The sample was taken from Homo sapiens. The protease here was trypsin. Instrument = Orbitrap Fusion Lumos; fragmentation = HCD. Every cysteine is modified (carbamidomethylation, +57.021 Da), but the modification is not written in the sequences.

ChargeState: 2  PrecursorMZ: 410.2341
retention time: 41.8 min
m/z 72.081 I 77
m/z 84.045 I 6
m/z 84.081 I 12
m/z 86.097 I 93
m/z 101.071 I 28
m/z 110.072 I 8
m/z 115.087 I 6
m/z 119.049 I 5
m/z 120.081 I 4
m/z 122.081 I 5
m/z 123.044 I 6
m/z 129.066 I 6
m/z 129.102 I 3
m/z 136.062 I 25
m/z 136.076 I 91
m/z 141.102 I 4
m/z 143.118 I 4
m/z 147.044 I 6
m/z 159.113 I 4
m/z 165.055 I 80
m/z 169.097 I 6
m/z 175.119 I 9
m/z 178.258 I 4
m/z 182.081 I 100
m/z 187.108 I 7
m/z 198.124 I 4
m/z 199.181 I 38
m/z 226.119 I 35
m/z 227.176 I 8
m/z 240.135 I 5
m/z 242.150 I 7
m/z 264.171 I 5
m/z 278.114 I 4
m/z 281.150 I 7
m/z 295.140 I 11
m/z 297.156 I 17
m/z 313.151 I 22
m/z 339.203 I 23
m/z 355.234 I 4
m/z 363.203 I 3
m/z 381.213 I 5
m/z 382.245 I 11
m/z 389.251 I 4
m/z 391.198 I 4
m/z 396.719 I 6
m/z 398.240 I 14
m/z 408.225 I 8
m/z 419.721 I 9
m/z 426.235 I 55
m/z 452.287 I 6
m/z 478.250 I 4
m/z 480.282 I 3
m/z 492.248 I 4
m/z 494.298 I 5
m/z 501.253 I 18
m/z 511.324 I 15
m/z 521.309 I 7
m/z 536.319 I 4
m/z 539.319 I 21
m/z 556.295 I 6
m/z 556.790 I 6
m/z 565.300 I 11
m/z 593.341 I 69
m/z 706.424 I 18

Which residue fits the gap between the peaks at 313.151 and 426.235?
The gap is 113.084, which matches leucine or isoleucine (L/I), residue mass 113.084.

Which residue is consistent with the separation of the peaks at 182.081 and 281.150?
Peak-to-peak difference 99.069; matches valine (V), residue mass 99.068.

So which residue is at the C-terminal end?
Y = tyrosine.

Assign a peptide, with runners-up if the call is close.
SPQLLVY
Confidence in the match: 0.90

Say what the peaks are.
* 72.081 = imm(V)
* 84.045 = imm(Q-NH3)
* 86.097 = imm(L/I)
* 101.071 = imm(Q)
* 136.076 = imm(Y)
* 182.081 = y1
* 198.124 = int PQ-CO
* 199.181 = int LL-CO
* 226.119 = int PQ
* 227.176 = int LL
* 242.150 = int QL
* 281.150 = y2
* 295.140 = b3-H2O
* 313.151 = b3
* 339.203 = int PQL
* 355.234 = int QLL
* 398.240 = a4
* 408.225 = b4-H2O
* 426.235 = b4
* 452.287 = int PQLL
* 511.324 = a5
* 521.309 = b5-H2O
* 539.319 = b5